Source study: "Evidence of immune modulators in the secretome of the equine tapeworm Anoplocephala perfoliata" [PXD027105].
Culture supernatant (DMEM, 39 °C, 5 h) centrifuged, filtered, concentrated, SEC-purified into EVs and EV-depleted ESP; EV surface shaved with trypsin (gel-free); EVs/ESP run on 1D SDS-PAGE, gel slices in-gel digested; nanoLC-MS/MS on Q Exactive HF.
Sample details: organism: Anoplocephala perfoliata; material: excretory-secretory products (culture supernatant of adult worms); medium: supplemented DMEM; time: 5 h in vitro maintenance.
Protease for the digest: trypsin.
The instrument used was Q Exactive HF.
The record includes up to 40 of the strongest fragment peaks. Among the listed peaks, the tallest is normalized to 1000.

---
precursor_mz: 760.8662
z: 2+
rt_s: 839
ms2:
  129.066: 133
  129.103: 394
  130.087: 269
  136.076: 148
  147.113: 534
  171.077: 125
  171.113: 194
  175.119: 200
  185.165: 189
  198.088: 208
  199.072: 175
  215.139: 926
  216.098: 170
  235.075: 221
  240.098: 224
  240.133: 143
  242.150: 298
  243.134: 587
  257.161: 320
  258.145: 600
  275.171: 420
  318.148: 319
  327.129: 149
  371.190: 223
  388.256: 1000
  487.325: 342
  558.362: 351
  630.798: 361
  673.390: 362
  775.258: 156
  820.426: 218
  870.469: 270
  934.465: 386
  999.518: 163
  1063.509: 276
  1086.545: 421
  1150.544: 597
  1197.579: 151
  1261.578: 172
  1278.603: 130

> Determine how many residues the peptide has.
13 residues in total.

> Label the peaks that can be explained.
388.256 is y3, 215.139 is a2, 258.145 is y2-NH3, 1150.544 is y10, 243.134 is b2, 147.113 is y1, 1086.545 is y10-CH4SO, 275.171 is y2, 129.103 is y1-H2O, 934.465 is y8, 673.390 is y6, 630.798 is y11-H2O^2, 558.362 is y5, 487.325 is y4, 257.161 is y2-H2O, 242.150 is internal LQ, 1063.509 is y9, 870.469 is y8-CH4SO, 130.087 is y1-NH3, 371.190 is b3, 820.426 is y7, 198.088 is internal QS-H2O, 171.113 is internal AV, 1261.578 is y11-NH3, 216.098 is internal QS, 1278.603 is y11

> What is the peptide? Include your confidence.
LEQSENM[Oxidation]DAVLQK [almost certain]

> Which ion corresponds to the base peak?
m/z 388.256 is due to y3, that is, the last 3 residues (LQK), charge 1+.